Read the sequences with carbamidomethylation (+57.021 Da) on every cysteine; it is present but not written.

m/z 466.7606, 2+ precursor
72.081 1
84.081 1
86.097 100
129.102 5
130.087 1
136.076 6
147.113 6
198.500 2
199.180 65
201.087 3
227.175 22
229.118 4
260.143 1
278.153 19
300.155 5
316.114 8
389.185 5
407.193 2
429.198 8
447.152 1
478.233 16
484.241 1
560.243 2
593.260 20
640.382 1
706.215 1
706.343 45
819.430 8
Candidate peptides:
* LLLDAEMK (0.99)
Modifications: none
Molecular formula: C41H73N9O13S
Monoisotopic mass: 931.5049 Da
Share of listed intensity explained: 96%
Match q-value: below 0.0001
Protein match: Glutathione S-transferase (SMACR_07466, A0A8S8ZD03)
Position in protein: 183-190
Species: Sordaria macrospora
Marked peaks:
immonium K-NH3: 84.081
immonium L/I: 86.097
y1-H2O: 129.102
y1-NH3: 130.087
y1: 147.113
a2: 199.180
internal AE: 201.087
b2: 227.175
internal LD: 229.118
y2-H2O: 260.143
y2: 278.153
internal LDA: 300.155
internal DAE: 316.114
y3-H2O: 389.185
y3: 407.193
internal LDAE: 429.198
internal DAEM: 447.152
y4: 478.233
y5: 593.260
y6: 706.343
y7: 819.430

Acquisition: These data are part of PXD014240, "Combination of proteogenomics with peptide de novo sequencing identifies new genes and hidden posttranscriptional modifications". The sample comes from Sordaria macrospora. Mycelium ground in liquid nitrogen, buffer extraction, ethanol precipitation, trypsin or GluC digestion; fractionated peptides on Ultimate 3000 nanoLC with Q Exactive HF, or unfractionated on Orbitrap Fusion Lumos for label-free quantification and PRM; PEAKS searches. The sample: strain: R19027 (wild type); genotype: wild type; genome: PRJNA391581; material: mycelium; time: 7 days; medium: BMM liquid medium; method: trypsin digestion, pH 8. The digesting enzyme was trypsin.